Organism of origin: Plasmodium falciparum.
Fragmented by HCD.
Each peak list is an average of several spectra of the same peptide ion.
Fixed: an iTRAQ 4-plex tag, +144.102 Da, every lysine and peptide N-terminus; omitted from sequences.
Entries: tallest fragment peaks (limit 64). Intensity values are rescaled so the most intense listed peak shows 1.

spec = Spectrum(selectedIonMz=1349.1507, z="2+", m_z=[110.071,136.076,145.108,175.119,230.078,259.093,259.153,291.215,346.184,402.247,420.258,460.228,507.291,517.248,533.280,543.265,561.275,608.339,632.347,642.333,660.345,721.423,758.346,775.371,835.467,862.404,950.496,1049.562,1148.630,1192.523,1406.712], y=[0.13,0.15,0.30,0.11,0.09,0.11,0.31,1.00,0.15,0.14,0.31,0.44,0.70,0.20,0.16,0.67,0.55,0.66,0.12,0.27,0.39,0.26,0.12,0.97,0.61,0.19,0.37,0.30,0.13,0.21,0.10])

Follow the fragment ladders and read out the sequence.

Precursor neutral mass is 2696.287 Da (m/z 1349.1507, charge state 2+).

From the C-terminus, the y series, with water plus one proton (19.018) as its origin:
y1 291.215: +272.197 = K(+144.10)
y2 420.258: +129.043 = E
y3 507.291: +87.033 = S
y4 608.339: +101.048 = T
y5 721.423: +113.084 = L/I
y6 835.467: +114.044 = N
y7 950.496: +115.029 = D
y8 1049.562: +99.066 = V
y9 1148.630: +99.068 = V
y11 1406.712: +258.082 = possibly E + E
Last y ion to whole peptide (MH+): 1290.58 = unidentified residues

Start at 1.007 (a proton) and follow the b series from the N-terminus:
b1 259.153: +258.146 = N with the terminal +144.10
b2 346.184: +87.031 = S
b3 460.228: +114.044 = N
b4 561.275: +101.047 = T
b5 660.345: +99.070 = V
b6 775.371: +115.026 = D
b7 862.404: +87.033 = S
b? 1192.523: +330.119 = unidentified residues

Across the two ladders, b 1192.523 to the complement of y 1406.712: 99.07 = V

Reading, N- to C-terminus: NSNTVDS<gap 330.119>V<gap 258.082>VVDNLTSEK (unresolved stretches are given as masses). I and L are not distinguished.

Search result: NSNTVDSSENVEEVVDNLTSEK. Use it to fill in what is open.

SEN accounts for the 330.119 gap (calc. 330.118).
EE accounts for the 258.082 gap (calc. 258.085).
Total: 2696.287 Da calculated, 2696.287 Da from the precursor.

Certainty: 0.99
Ions assigned:
145.11: whole tag
230.08: DN internal
259.09: EE internal
259.15: b1
291.22: y1
346.18: b2
402.25: y2-H2O
420.26: y2
460.23: b3
507.29: y3
533.28: a4
543.27: b4-H2O
561.28: b4
608.34: y4
632.35: a5
642.33: b5-H2O
660.35: b5
721.42: y5
758.35: b6-NH3
775.37: b6
835.47: y6
862.40: b7
950.50: y7
1049.56: y8
1148.63: y9
1192.52: b10
1406.71: y11